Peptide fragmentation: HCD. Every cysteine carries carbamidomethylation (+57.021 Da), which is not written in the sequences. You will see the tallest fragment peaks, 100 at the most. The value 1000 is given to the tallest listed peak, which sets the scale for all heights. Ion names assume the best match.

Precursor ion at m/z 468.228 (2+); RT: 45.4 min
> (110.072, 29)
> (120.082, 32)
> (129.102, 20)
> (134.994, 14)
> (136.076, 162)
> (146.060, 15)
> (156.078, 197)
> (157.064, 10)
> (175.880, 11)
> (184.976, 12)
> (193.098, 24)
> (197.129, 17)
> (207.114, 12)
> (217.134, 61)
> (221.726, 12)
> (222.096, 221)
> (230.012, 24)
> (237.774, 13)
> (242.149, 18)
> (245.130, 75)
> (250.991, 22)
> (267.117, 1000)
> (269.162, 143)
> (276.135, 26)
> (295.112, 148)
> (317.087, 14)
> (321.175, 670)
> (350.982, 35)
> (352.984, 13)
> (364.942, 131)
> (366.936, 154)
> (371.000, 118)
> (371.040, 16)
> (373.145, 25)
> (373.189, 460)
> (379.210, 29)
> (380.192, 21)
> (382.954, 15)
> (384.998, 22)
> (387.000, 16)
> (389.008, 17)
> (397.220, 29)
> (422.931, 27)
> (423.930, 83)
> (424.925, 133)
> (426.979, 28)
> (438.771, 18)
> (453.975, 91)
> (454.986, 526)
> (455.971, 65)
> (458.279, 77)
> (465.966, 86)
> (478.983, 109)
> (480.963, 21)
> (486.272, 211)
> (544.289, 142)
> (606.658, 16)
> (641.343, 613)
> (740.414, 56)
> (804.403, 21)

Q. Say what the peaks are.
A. [(156.078, "y1 +H"), (269.162, "y2 +I"), (397.220, "y3 +Q"), (544.289, "y4 +F"), (641.343, "y5 +P"), (321.175, "y5++"), (804.403, "y6 +Y"), (295.112, "b2 +MY"), (379.210, "y3-H2O"), (380.192, "y3-NH3"), (267.117, "a2"), (217.134, "internal PF-CO"), (242.149, "internal QI"), (245.130, "internal PF"), (276.135, "internal FQ"), (373.189, "internal PFQ"), (486.272, "internal PFQI"), (110.072, "H immonium"), (120.082, "F immonium"), (136.076, "Y immonium")]

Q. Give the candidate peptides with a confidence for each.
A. MYPFQIH
Assignment confidence: very strong